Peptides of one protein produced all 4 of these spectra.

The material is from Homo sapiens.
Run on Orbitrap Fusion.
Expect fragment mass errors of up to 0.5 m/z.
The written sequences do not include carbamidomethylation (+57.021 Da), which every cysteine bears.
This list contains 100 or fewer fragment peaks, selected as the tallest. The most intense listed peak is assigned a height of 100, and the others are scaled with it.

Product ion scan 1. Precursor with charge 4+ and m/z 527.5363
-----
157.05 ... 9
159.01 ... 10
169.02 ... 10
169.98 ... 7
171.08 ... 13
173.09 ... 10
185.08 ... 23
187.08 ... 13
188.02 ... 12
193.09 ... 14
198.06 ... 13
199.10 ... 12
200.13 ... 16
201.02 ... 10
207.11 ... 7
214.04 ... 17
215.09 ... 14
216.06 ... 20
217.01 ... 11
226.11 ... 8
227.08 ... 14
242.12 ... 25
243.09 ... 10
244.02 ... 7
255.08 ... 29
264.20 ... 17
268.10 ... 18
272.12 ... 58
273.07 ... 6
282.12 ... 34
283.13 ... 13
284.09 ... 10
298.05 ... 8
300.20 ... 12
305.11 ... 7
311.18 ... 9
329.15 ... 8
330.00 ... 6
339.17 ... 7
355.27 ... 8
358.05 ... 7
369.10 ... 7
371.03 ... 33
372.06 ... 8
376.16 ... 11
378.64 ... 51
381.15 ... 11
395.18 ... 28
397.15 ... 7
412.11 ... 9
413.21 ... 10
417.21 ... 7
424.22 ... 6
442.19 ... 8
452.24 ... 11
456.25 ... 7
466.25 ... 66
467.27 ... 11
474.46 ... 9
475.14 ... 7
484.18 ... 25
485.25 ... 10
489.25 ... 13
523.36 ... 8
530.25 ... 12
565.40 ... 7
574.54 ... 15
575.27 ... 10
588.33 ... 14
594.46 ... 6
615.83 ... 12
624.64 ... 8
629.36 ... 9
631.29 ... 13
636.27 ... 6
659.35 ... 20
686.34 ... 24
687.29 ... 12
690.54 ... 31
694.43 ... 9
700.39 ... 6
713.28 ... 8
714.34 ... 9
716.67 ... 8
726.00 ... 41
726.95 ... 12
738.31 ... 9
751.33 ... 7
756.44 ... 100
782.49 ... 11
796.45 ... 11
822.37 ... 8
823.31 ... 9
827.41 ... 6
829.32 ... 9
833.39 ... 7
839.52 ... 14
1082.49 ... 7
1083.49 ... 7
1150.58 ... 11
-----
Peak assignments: 185.08 y1 +R[Label:13C(6)15N(4)]; 282.12 y2 +P; 395.18 y3 +L; 466.25 y4 +A; 629.36 y5 +Y; 686.34 y6 +G; 1082.49 y10; 690.54 y12²⁺ +MR[Label:13C(6)15N(4)]; 726.00 y13²⁺ +A; 782.49 y14²⁺ +I; 839.52 y15²⁺ +N; 216.06 b2 +NT; 329.15 b3 +L; 700.39 a7; 198.06 b2-H2O or y3²⁺; 467.27 y4 iso1; 687.29 y6 iso1
Putative peptide: NTLTNIAMR[Label:13C(6)15N(4)]PGLEGYALPR[Label:13C(6)15N(4)] [99%]

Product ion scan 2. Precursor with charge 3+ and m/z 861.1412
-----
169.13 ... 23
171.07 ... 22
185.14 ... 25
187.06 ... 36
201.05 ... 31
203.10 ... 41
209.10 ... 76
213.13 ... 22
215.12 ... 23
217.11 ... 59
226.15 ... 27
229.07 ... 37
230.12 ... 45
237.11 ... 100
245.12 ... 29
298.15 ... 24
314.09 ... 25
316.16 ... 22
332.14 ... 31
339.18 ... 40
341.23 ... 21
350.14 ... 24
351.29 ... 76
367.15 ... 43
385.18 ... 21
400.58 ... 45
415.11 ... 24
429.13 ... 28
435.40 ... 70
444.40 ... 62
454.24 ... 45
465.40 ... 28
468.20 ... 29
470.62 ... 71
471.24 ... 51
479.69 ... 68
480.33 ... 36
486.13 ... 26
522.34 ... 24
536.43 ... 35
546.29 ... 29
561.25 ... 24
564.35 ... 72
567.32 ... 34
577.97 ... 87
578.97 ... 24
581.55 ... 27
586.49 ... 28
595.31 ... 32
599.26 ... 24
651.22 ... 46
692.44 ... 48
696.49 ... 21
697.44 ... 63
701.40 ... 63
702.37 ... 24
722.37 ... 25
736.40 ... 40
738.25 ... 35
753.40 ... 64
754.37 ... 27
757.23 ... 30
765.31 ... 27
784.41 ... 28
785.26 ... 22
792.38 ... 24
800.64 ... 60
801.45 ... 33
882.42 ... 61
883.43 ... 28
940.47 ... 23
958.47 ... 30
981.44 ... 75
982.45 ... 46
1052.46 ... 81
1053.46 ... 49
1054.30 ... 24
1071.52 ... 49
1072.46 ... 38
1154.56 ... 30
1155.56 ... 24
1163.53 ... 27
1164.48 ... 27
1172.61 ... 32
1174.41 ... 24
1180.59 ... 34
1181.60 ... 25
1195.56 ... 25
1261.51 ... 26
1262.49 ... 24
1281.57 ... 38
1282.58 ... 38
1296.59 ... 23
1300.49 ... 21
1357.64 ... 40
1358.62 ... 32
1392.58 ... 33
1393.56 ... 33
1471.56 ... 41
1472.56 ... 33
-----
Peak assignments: 226.15 y2 +AK[Label:13C(6)15N(2)]; 339.18 y3 +L; 454.24 y4 +D; 567.32 y5 +I; 753.40 y7 +GE; 882.42 y8 +E; 981.44 y9 +V; 1052.46 y10 +A; 1180.59 y11 +Q; 1281.57 y12 +T; 237.11 b2 +HV; 350.14 b3 +I; 564.35 b5 +TL; 351.29 b6²⁺ +H; 444.40 b8²⁺ +VS; 958.47 b9 +A; 1071.52 b10 +L; 536.43 b10²⁺; 1172.61 b11 +T; 651.22 b12²⁺ +Q; 468.20 b13³⁺ +T; 765.31 b14²⁺ +Q; 1163.53 y11-NH3; 332.14 b3-H2O; 546.29 b5-H2O; 940.47 b9-H2O; 1154.56 b11-H2O; 209.10 a2; 696.49 y6 or y13-H2O²⁺; 701.40 b6 or b13²⁺; 792.38 b15-NH3²⁺ or b15-H2O²⁺; 754.37 y7 iso1; 883.43 y8 iso1; 982.45 y9 iso1; 1053.46 y10 iso1; 1072.46 b10 iso1; 1155.56 b11-H2O iso1; 1181.60 y11 iso1; 1282.58 y12 iso1
Putative peptide: HVITLHVSALTQTQAVEGEIDLAK[Label:13C(6)15N(2)] [99%]

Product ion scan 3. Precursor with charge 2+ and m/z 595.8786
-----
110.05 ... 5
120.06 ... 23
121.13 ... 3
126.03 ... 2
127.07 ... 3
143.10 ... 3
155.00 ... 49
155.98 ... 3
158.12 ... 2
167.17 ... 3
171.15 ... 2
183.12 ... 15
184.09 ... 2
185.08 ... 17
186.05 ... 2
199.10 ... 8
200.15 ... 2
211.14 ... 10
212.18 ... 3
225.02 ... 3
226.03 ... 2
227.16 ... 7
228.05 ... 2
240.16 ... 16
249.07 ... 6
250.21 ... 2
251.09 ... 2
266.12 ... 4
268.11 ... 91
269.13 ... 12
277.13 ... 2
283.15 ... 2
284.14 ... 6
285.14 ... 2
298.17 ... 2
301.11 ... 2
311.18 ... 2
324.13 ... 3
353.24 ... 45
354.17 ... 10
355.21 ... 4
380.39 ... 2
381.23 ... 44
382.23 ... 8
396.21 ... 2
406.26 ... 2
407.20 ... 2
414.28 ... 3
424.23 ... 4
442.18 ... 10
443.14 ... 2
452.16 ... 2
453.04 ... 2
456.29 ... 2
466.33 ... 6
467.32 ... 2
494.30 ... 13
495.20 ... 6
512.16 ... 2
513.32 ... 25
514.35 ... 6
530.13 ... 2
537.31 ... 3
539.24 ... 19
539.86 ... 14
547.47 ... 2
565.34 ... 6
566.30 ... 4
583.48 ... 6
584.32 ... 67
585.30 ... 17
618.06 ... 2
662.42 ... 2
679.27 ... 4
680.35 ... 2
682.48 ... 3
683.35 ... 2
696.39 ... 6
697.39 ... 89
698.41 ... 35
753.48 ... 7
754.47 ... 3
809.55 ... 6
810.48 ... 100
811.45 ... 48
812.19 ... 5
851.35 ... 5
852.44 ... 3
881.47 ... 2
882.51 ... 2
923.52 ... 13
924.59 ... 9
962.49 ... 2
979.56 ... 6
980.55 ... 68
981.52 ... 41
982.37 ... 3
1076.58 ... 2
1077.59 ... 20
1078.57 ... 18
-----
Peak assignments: 185.08 y1 +R[Label:13C(6)15N(4)]; 284.14 y2 +V; 355.21 y3 +A; 442.18 y4 +S; 513.32 y5 +A; 584.32 y6 +A; 697.39 y7 +I; 810.48 y8 +I; 923.52 y9 +I; 980.55 y10 +G; 1077.59 y11 +P; 539.24 y11²⁺; 211.14 b2 +IP; 268.11 b3 +G; 381.23 b4 +I; 494.30 b5 +I; 167.17 y1-H2O; 266.12 y2-H2O; 424.23 y4-H2O; 183.12 a2; 240.16 a3; 353.24 a4; 466.33 a5; 382.23 b4 iso1; 443.14 y4 iso1; 514.35 y5 iso1; 585.30 y6 iso1; 698.41 y7 iso1; 811.45 y8 iso1; 924.59 y9 iso1; 981.52 y10 iso1
Putative peptide: IPGIIIAASAVR[Label:13C(6)15N(4)] [99%]

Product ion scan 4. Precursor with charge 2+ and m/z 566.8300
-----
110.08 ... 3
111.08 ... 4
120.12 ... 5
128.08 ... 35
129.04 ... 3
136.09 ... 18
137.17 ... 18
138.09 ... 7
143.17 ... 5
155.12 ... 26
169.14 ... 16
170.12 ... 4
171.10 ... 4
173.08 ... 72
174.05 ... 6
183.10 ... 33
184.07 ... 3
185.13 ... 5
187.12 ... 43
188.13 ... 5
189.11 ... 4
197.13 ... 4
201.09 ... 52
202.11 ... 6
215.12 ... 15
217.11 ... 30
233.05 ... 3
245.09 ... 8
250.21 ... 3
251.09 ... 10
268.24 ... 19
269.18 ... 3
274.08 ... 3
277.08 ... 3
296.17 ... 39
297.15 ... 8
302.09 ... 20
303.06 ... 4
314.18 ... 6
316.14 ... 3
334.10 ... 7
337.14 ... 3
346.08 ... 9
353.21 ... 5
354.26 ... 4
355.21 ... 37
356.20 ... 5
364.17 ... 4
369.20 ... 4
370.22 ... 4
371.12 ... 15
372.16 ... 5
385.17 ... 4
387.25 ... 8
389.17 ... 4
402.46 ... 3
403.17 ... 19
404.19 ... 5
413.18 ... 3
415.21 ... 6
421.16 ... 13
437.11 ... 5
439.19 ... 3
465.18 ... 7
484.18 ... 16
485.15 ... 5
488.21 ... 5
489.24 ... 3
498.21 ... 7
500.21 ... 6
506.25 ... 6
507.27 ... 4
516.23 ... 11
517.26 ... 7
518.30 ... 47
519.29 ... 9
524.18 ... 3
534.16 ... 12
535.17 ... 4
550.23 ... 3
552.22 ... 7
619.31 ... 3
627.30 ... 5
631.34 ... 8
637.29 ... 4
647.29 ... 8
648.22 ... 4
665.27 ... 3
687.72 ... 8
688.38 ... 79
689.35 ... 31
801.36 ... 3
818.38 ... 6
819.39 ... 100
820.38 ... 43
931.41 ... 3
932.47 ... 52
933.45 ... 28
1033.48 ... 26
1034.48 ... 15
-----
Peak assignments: 155.12 y1 +K[Label:13C(6)15N(2)]; 268.24 y2 +I; 355.21 y3 +S; 518.30 y4 +Y; 631.34 y5 +I; 688.38 y6 +G; 819.39 y7 +M; 932.47 y8 +I; 1033.48 y9 +T; 201.09 b2 +VT; 314.18 b3 +I; 137.17 y1-H2O; 250.21 y2-H2O; 251.09 y2-NH3; 183.10 b2-H2O; 296.17 b3-H2O; 484.18 b5-H2O; 173.08 a2; 136.09 imm(Y); 356.20 y3 iso1; 485.15 b5-H2O iso1; 519.29 y4 iso1; 689.35 y6 iso1; 820.38 y7 iso1; 933.45 y8 iso1; 1034.48 y9 iso1
Putative peptide: VTIMGIYSIK[Label:13C(6)15N(2)] [99%]

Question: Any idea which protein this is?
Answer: DNA replication licensing factor MCM5 (MCM5, P33992).

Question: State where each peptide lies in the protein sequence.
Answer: IPGIIIAASAVR (151-162), NTLTNIAMRPGLEGYALPR (177-195), VTIMGIYSIK (263-272), HVITLHVSALTQTQAVEGEIDLAK (535-558).

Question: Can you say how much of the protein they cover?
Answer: They account for 65 of the protein's 734 residues (9%).